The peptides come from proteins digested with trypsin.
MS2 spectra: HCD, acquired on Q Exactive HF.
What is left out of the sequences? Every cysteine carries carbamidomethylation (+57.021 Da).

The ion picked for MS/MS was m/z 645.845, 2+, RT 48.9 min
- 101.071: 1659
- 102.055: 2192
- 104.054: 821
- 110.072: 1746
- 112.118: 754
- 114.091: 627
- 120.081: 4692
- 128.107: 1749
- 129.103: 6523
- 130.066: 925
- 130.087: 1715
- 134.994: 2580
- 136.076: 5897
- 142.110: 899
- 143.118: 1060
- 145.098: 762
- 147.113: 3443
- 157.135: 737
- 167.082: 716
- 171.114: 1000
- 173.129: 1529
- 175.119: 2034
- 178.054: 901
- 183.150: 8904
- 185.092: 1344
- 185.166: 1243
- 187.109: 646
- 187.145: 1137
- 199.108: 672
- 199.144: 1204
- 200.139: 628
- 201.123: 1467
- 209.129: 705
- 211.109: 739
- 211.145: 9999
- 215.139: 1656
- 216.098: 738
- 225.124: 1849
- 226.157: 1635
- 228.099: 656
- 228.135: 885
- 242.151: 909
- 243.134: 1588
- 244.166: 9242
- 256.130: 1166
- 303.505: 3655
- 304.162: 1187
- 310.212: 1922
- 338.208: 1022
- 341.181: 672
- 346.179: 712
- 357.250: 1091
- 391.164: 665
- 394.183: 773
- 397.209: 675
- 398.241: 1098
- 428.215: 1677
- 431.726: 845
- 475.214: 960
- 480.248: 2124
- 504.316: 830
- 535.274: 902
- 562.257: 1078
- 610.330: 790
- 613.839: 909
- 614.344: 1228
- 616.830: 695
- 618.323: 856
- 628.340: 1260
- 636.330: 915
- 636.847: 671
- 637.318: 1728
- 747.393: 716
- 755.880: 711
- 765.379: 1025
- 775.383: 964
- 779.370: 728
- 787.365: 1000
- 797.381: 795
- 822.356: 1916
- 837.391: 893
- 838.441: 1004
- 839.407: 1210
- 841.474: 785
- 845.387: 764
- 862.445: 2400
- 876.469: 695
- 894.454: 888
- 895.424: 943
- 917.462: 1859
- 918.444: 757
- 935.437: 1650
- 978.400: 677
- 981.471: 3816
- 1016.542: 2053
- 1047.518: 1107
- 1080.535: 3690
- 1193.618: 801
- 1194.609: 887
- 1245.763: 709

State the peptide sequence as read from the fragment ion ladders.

Neutral mass 1289.675 Da (precursor m/z 645.845, 2+).

y series from the C-terminal end, starting value H2O + H+ (19.018):
y1 147.113: +128.095 = K
y2 244.166: +97.053 = P
y3 357.250: +113.084 = L/I
y4 504.316: +147.066 = F
y6 747.393: +243.077 = possibly D + Q, or E + N
y8 981.471: +234.078 = possibly M(+15.99) + S
y9 1080.535: +99.064 = V
y10 1193.618: +113.083 = L/I
From: last y ion; to: whole peptide (MH+); difference: 97.06 = P

Reading the b ions from the N-terminus, with a proton (1.007) as the start:
b2 211.145: +210.138 = possibly L/I + P
b3 310.212: +99.067 = V
b 787.365: +477.153 = a stretch that the mass alone does not identify
b 1047.518: +260.153 = possibly F + L/I
Final b -> MH+ less water: 225.15 = possibly K + P

Sequence with mass gaps: PLV(234.078 Da)(243.077 Da)FLPK. Any L could be I.

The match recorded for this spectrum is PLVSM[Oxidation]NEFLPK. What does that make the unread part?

234.078 = SM[Oxidation] (calculated 234.067)
243.077 = NE (calculated 243.086)
The whole peptide comes to 1289.669 Da, against 1289.675 measured.

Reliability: very strong, 99%
Peak identities: 102.055 is Imm-E | 104.054 is Imm-M | 120.081 is Imm-F | 129.103 is y1-H2O | 130.087 is y1-NH3 | 147.113 is y1 | 183.150 is a2 | 211.145 is b2 | 226.157 is y2-H2O | 244.166 is y2 | 310.212 is b3 | 357.250 is y3 | 391.164 is int. NEF | 504.316 is y4 | 613.839 is prec-CH4SO++ | 614.344 is prec-CH4SO++ isotope | 747.393 is y6 | 787.365 is b7 | 981.471 is y8 | 1016.542 is y9-CH4SO | 1047.518 is b9 | 1080.535 is y9 | 1193.618 is y10